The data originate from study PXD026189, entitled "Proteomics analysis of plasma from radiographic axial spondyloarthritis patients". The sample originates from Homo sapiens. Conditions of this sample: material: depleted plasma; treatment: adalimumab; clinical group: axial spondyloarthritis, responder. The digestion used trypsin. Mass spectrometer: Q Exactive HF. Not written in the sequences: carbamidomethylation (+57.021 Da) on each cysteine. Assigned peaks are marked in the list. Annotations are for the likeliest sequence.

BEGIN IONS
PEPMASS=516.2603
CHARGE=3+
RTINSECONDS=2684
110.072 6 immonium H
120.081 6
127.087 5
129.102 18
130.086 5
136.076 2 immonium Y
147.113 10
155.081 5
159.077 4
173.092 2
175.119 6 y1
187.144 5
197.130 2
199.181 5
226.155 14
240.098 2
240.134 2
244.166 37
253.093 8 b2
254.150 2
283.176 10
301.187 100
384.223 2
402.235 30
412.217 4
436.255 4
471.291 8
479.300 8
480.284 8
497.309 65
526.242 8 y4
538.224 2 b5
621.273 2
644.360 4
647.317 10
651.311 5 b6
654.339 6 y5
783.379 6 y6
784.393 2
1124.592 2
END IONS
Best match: DHAVDLIQ[+0.9840]KGYMR, 90%
Modifications: deamidation on Q8
Monoisotopic mass: 1545.7610 Da
Precursor error: -1.2 ppm
Share of listed intensity explained: 12%
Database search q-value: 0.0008
Residues the ladder does not order: D1-H2, A3-D5, G10-M12